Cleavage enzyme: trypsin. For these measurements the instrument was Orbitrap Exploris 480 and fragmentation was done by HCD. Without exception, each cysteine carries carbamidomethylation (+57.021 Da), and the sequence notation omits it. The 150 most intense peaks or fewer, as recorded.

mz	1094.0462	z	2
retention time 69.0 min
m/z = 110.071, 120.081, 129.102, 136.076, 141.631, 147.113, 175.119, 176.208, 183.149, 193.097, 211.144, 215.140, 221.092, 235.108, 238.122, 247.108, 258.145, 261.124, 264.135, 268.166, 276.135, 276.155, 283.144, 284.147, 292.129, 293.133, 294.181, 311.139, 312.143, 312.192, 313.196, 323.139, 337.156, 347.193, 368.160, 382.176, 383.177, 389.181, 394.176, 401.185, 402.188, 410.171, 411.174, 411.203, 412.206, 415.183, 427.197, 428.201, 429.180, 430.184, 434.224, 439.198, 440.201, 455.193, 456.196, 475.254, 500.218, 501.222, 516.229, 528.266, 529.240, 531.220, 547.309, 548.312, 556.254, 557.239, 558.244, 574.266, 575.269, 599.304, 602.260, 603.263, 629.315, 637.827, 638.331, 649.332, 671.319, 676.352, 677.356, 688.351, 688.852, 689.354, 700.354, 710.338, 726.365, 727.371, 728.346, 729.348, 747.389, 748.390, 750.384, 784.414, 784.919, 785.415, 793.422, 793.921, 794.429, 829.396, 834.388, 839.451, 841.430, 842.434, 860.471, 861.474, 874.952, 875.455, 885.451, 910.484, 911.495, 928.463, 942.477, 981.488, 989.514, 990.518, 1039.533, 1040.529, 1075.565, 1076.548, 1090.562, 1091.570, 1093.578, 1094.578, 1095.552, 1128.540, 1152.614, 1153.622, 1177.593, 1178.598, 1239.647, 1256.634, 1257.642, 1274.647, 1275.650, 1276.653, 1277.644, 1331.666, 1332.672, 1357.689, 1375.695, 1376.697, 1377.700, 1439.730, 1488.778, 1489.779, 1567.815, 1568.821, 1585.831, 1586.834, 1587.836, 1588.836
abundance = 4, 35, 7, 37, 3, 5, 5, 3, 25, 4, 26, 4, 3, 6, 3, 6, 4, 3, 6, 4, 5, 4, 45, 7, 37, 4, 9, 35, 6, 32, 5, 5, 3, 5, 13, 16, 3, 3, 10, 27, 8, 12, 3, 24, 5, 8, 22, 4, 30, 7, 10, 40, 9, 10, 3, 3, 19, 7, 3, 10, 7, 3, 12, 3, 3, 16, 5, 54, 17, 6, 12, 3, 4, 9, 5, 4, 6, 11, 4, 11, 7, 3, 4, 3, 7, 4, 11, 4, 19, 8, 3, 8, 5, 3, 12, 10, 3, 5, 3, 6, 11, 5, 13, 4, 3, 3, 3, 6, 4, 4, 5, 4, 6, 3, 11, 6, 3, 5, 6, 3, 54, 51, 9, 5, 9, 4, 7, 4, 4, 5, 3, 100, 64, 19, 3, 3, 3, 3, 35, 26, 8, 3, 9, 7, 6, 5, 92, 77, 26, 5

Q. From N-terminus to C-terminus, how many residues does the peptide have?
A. 20 residues long.

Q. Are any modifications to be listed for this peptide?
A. No modifications to list.

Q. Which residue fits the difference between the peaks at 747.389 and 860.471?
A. Gap: 113.082 | Match: leucine or isoleucine (L/I) | Residue mass: 113.084

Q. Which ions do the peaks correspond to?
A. y1 at 147.113, y2 at 276.155, y3 at 347.193, y4 at 434.224, y5 at 547.309, y6 at 676.352, y7 at 747.389, y8 at 860.471, y9 at 989.514, y10 at 1090.562, y11 at 1177.593, y12 at 1274.647, y12^2+ at 637.827, y13 at 1375.695, y13^2+ at 688.351, y14 at 1488.778, y15 at 1585.831, y15^2+ at 793.422, y16^2+ at 874.952, b2 at 311.139, b3 at 382.176, b4 at 439.198, b5 at 602.260, y1-H2O at 129.102, y2-H2O at 258.145, y12-H2O at 1256.634, y12-NH3^2+ at 629.315, y13-H2O at 1357.689, y15-H2O at 1567.815, y15-H2O^2+ at 784.414, a2 at 283.144, a4 at 411.203, a5 at 574.266, internal PI-CO at 183.149, internal GY-CO at 193.097, internal PI at 211.144, internal IT at 215.140, internal GY at 221.092, internal YA at 235.108, internal YP at 261.124, internal YAG at 292.129, internal PIT-H2O at 294.181, internal PIT at 312.192, internal AGYP at 389.181, internal PSTE at 415.183, internal YAGY at 455.193, internal YPIT at 475.254, internal PSTEI at 528.266, internal PSTEIA at 599.304, imm(F) at 120.081, imm(Y) at 136.076, a2 13C at 284.147, internal YAG 13C at 293.133, b2 13C at 312.143, internal PIT 13C at 313.196, b3 13C at 383.177, a4 13C at 412.206, b4 13C at 440.201, internal YAGY 13C at 456.196, y5 13C at 548.312, a5 13C at 575.269, b5 13C at 603.263, y12^2+ 13C at 638.331, y6 13C at 677.356, y13^2+ 13C at 688.852, y13^2+ 13C2 at 689.354, y7 13C at 748.390, y15-H2O^2+ 13C at 784.919, y15-H2O^2+ 13C2 at 785.415, y15^2+ 13C at 793.921, y15^2+ 13C2 at 794.429, y8 13C at 861.474, y16^2+ 13C at 875.455, y9 13C at 990.518, y10 13C at 1091.570, y11 13C at 1178.598, y12-H2O 13C at 1257.642, y12 13C at 1275.650, y12 13C2 at 1276.653, y13 13C at 1376.697, y13 13C2 at 1377.700, y14 13C at 1489.779, y15-H2O 13C at 1568.821, y15 13C at 1586.834, y15 13C2 at 1587.836, y15 13C3 at 1588.836

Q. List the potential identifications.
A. FYAGYPITPSTEIAELSAEK
Probability: 0.99

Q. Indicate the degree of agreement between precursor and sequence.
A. The computed m/z is 1094.0464; the error is therefore -0.2 ppm.

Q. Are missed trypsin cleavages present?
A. Missed cleavages: none.